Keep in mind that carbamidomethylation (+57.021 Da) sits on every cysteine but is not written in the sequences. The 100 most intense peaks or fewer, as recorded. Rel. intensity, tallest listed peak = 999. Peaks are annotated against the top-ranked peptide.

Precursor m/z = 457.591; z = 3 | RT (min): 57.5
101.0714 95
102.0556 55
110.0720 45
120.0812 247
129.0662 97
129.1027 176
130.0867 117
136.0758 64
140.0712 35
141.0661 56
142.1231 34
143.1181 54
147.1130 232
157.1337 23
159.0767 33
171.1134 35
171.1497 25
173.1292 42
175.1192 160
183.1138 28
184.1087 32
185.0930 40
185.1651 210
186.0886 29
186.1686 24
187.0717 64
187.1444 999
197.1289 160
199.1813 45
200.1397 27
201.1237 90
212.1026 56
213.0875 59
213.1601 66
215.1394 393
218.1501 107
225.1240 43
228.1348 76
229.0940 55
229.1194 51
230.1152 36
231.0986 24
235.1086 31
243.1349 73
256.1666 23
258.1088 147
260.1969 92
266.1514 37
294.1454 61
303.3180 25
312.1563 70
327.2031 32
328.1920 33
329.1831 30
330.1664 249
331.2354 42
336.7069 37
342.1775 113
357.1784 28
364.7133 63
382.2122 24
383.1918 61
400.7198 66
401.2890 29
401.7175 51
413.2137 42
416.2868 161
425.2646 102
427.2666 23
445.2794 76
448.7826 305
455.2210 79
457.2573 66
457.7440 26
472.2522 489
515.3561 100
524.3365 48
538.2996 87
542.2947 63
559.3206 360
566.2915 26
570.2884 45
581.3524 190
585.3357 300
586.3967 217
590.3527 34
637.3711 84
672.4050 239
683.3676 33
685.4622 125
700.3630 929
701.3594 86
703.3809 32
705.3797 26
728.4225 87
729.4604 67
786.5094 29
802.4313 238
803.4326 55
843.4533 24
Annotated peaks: 102.0556 is E immonium | 129.1027 is y(1)-H2O+ | 130.0867 is y(1)-NH3+ | 147.1130 is y(1)+ | 185.1651 is a(2)+ | 186.1686 is a(2)+ M+1 | 213.1601 is b(2)+ | 401.7175 is y(7)++ | 590.3527 is y(5)+ | 705.3797 is y(6)+ | 802.4313 is y(7)+ | 803.4326 is y(7)+ M+1
Candidate: IVAGEVPDSLKDK (confidence 90%)
Modifications: none; Backbone bonds with an ion: 5 of 12; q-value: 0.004; Precursor neutral mass: 1369.751 Da

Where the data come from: Enzymatic digestion was performed using trypsin. Precursors were fragmented using HCD.